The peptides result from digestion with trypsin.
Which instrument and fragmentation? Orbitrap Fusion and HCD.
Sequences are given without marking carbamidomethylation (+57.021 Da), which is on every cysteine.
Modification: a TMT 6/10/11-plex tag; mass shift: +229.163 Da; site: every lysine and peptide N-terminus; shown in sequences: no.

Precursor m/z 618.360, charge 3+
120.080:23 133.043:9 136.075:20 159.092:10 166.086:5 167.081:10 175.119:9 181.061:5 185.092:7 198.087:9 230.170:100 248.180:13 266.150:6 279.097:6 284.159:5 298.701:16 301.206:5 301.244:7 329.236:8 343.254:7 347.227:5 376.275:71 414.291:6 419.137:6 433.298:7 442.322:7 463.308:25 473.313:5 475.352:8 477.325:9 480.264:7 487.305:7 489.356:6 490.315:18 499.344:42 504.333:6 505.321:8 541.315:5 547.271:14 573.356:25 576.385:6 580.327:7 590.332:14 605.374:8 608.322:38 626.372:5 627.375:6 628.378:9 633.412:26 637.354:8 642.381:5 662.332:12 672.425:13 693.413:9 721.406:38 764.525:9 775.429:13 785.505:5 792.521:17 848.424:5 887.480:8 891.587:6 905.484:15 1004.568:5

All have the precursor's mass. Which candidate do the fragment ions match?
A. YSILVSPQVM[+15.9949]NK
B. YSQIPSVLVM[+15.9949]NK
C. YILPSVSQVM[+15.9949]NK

Chosen: B (YSQIPSVLVM[+15.9949]NK). Ion types: b and y; matched: 4 for A, 8 for B and 3 for C.

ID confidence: almost certain, 99%
Annotated peaks: tag ion 230.170, y1 376.275, b4 721.406, b3 608.322, y3-CH4SO 573.356, imm. Y 136.075, y2 490.315, b6 905.484, y4-CH4SO 672.425, a4 693.413, y3 637.354, b6-H2O 887.480, a3 580.327, b2 480.264, int PSV-H2O 266.150, b7 1004.568, y5-CH4SO 785.505, int PSV 284.159